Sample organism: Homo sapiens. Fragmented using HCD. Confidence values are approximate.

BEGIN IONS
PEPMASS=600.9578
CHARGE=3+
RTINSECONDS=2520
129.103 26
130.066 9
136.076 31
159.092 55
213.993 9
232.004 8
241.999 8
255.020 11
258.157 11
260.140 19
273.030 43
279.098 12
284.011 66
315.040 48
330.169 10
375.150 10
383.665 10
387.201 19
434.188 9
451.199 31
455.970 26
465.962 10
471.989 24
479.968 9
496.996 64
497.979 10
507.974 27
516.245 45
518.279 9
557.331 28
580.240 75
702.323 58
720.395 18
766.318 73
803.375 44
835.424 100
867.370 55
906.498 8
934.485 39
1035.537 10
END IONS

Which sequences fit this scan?
#1 KVSELYDVTWEEM[Oxidation]R (almost certain, 99%)

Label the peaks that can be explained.
136.076 → Y immonium
159.092 → W immonium
258.157 → y2-CH4SO
279.098 → YD internal
330.169 → SEL internal
375.150 → y5-NH3++
383.665 → y5++
387.201 → y3-CH4SO
434.188 → y6++
451.199 → y3
516.245 → y4-CH4SO
557.331 → b5
580.240 → y4
702.323 → y5-CH4SO
720.395 → b6
766.318 → y5
803.375 → y6-CH4SO
835.424 → b7
867.370 → y6
906.498 → a8
934.485 → b8
1035.537 → b9

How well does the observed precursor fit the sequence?
The computed m/z is 600.9539; the error is therefore +6.4 ppm.